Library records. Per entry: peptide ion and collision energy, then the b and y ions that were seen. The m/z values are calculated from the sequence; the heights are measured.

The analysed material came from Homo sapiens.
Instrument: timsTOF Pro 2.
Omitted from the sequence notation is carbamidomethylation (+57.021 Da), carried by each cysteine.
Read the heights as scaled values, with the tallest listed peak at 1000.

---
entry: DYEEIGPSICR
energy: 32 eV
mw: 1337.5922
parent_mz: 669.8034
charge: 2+
peaks:
  408.140: 860  # b3
  537.183: 1000  # b4
  632.318: 505  # y5
  689.340: 613  # y6
  931.467: 1000  # y8

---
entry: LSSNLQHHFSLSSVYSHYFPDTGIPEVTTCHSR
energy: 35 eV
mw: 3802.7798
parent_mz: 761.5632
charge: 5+
peaks:
  543.753: 1000  # y9++
  559.241: 699  # y4
  632.825: 640  # b11++
  660.288: 904  # y5
  761.336: 787  # y6
  780.400: 765  # b7
  785.370: 522  # y14++
  860.404: 471  # y7
  989.447: 294  # y8
  1086.500: 507  # y9
  1118.035: 566  # b19++
  1199.584: 66  # y10
  1303.109: 434  # b23++
  1408.177: 485  # b25++
  1537.776: 243  # b14

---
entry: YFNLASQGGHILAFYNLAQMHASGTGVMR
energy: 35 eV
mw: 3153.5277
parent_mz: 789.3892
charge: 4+
peaks:
  311.139: 1000  # b2
  425.182: 269  # b3
  523.747: 852  # y10++
  538.251: 83  # b10++
  538.266: 981  # b4
  609.303: 759  # b5
  707.350: 407  # y7
  915.447: 806  # y9
  927.443: 629  # y17++
  938.437: 871  # b9
  983.985: 639  # y18++
  1040.527: 648  # y19++
  1046.487: 324  # y10
  1075.496: 629  # b10
  1109.056: 509  # y20++
  1137.567: 519  # y21++
  1174.546: 250  # y11
  1245.583: 472  # y12
  1301.664: 380  # b12

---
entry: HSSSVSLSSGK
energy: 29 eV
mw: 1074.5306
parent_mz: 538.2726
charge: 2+
peaks:
  291.166: 301  # y3
  378.198: 699  # y4
  498.231: 639  # b5
  698.347: 669  # b7
  764.415: 451  # y8
  785.379: 1000  # b8
  851.447: 669  # y9
  872.411: 406  # b9
  938.479: 917  # y10

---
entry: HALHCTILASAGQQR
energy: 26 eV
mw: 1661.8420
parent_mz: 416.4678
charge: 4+
peaks:
  322.187: 1000  # b3
  417.208: 615  # b7++
  431.236: 403  # y3
  459.246: 339  # b4
  488.258: 502  # y4
  559.295: 330  # y5
  646.327: 186  # y6
  717.364: 136  # y7
  720.325: 95  # b6
  833.409: 249  # b7
  946.493: 330  # b8

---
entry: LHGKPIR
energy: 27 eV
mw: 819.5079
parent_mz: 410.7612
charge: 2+
peaks:
  251.150: 657  # b2
  385.256: 408  # y3
  513.351: 225  # y4
  533.319: 468  # b5
  570.372: 1000  # y5
  707.431: 533  # y6

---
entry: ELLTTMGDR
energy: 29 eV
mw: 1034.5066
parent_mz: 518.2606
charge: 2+
peaks:
  243.134: 361  # b2
  290.146: 248  # y2
  347.167: 245  # y3
  356.218: 208  # b3
  478.208: 415  # y4
  579.255: 466  # y5
  680.303: 1000  # y6
  746.375: 221  # b7
  793.387: 329  # y7